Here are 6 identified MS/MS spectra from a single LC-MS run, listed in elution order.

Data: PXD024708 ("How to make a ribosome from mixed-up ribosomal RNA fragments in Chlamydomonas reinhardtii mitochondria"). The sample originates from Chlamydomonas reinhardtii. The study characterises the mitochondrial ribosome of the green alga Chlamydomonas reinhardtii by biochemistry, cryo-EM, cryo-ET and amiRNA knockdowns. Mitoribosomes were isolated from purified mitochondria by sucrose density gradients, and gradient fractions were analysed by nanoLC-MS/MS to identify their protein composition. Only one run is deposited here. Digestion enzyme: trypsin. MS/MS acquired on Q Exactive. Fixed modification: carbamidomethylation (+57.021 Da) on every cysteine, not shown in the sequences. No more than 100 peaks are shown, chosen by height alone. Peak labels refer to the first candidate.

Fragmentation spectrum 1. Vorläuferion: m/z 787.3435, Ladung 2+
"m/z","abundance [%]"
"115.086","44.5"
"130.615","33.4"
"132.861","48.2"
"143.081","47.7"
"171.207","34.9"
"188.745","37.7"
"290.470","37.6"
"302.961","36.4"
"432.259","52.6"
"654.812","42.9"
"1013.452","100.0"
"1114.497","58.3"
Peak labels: a2 = 115.086 | b2 = 143.081 | y3 = 432.259 | y8 = 1013.452 | y9 = 1114.497
Peptide: AAMDATTSDYDREK (fairly confident, 90%)
PTMs: none
Mass error: -0.1 ppm
Neutral mass: 1572.672 Da
Order not shown by the fragments: M3-A5, T7-D11, R12-K14

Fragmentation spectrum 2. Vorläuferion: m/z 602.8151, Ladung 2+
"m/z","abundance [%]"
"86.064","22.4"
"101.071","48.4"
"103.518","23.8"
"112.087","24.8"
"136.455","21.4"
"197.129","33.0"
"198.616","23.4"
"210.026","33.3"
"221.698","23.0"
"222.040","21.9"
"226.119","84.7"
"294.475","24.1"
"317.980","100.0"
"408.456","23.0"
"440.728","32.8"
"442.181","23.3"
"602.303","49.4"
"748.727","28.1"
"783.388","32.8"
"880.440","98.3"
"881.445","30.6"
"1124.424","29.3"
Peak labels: immonium Q = 101.071 | immonium R-NH3 = 112.087 | b2 = 197.129 | y7(2+) = 440.728 | y6 = 783.388 | y7 = 880.440 | y7+i = 881.445
Peptide: VPQPPHYNPR (fairly confident, 90%)
PTMs: none
Mass error: +0.6 ppm
Neutral mass: 1203.616 Da
Order not shown by the fragments: V1-P2, P5-R10

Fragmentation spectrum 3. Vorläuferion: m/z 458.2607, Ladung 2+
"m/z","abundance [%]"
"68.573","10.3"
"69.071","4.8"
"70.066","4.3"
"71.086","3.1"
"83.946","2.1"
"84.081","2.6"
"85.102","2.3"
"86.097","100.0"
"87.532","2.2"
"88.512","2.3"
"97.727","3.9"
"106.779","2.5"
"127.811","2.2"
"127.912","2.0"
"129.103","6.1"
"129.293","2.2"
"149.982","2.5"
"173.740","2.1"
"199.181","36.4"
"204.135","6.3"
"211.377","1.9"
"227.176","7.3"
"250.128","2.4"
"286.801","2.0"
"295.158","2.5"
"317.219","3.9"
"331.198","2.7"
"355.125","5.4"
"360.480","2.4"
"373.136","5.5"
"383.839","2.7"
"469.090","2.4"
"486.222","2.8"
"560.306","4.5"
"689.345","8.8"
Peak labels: immonium K-NH3 = 84.081 | immonium L/I = 86.097 | y1-H2O = 129.103 | a2 = 199.181 | y2 = 204.135 | b2 = 227.176 | y3 = 317.219 | internal-EEN-H2O = 355.125 | internal-EEN = 373.136 | internal-IEEN = 486.222 | y5 = 560.306 | y6 = 689.345
Peptide: IIEENLGK (fairly confident, 95%)
PTMs: none
Mass error: -0.5 ppm
Neutral mass: 914.507 Da
Order not shown by the fragments: E4-N5, G7-K8

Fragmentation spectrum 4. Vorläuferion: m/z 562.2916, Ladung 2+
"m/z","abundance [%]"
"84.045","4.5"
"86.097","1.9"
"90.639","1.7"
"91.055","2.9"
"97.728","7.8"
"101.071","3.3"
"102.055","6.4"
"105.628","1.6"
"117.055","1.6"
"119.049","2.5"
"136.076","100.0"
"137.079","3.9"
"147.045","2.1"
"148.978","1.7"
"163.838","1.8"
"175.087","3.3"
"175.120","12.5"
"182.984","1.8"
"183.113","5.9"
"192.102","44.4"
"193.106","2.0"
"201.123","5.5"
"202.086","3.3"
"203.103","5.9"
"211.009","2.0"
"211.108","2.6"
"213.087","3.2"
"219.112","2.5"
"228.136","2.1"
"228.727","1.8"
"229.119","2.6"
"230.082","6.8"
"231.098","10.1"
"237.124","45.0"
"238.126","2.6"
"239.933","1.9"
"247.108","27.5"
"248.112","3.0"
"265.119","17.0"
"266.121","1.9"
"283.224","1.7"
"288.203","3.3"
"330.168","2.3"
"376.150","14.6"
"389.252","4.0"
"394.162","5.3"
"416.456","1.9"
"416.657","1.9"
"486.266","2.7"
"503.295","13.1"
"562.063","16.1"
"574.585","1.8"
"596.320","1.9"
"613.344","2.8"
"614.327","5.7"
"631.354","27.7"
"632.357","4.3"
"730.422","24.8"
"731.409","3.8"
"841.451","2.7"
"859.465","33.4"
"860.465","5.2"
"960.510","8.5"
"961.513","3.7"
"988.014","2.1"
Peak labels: immonium E-H2O = 84.045 | immonium L/I = 86.097 | immonium Q = 101.071 | immonium E = 102.055 | immonium Y = 136.076 | immonium Y+i = 137.079 | y1 = 175.120 | internal-EV-CO = 201.123 | internal-TE-CO = 203.103 | internal-EV-H2O = 211.108 | internal-TE-H2O = 213.087 | internal-VQ = 228.136 | internal-EV = 229.119 | internal-TE = 231.098 | a2 = 237.124 | a2+i = 238.126 | b2-H2O = 247.108 | b2-H2O+i = 248.112 | b2 = 265.119 | b2+i = 266.121 | y2 = 288.203 | internal-TEV = 330.168 | b3-H2O = 376.150 | y3 = 389.252 | b3 = 394.162 | y4-NH3 = 486.266 | y4 = 503.295 | y5-H2O = 613.344 | y5-NH3 = 614.327 | y5 = 631.354 | y5+i = 632.357 | y6 = 730.422 | y7-H2O = 841.451 | y7 = 859.465 | y7+i = 860.465 | y8 = 960.510 | y8+i = 961.513
Peptide: YTEVQNTLR (confident, 99%)
PTMs: none
Mass error: +1.5 ppm
Neutral mass: 1122.569 Da
Order not shown by the fragments: none

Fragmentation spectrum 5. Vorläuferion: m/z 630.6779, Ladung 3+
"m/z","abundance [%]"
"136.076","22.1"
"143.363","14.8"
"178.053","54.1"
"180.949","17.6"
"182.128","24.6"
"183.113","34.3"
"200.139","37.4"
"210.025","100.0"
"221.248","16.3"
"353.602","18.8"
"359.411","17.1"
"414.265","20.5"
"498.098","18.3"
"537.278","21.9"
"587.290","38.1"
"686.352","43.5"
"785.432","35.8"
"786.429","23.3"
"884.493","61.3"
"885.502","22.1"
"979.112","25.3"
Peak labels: a2 = 200.139 | y5 = 587.290 | y6 = 686.352 | y7 = 785.432 | y7+i = 786.429 | y8 = 884.493 | y8+i = 885.502
Peptide: QVLEKDGHVVVVNSNPR (fairly confident, 90%)
PTMs: none
Mass error: -0.0 ppm
Neutral mass: 1889.012 Da
Order not shown by the fragments: Q1-V9, N13-R17

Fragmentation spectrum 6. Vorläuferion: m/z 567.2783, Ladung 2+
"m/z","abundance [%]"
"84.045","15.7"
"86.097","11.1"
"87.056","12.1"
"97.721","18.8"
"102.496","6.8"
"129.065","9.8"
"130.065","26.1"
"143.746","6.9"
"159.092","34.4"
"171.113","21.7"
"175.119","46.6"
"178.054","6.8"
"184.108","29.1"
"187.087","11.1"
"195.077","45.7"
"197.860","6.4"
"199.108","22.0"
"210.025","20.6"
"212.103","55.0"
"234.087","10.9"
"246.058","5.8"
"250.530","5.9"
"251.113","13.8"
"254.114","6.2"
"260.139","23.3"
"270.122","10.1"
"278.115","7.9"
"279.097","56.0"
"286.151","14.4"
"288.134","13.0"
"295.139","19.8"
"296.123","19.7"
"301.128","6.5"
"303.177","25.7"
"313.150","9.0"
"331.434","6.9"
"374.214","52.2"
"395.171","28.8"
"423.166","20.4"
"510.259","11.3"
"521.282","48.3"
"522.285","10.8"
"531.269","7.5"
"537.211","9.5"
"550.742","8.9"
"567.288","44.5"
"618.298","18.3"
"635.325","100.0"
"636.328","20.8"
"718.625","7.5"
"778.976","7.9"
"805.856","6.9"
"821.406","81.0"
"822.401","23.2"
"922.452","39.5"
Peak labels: immonium Q-NH3 = 84.045 | a1 = 87.056 | immonium W = 159.092 | internal-PT-CO = 171.113 | y1 = 175.119 | a2 = 184.108 | b2-NH3 = 195.077 | internal-PT = 199.108 | b2 = 212.103 | internal-TW-CO = 260.139 | internal-TW-H2O = 270.122 | y2-NH3 = 286.151 | internal-TW = 288.134 | b3-H2O = 295.139 | b3-NH3 = 296.123 | internal-WN = 301.128 | y2 = 303.177 | b3 = 313.150 | y3 = 374.214 | y8(2+) = 510.259 | y4 = 521.282 | y4+i = 522.285 | y5-NH3 = 618.298 | y5 = 635.325 | y5+i = 636.328 | y6 = 821.406 | y7 = 922.452
Peptide: NPTWNFAQR (confident, 99%)
PTMs: none
Mass error: +0.6 ppm
Neutral mass: 1132.542 Da
Order not shown by the fragments: none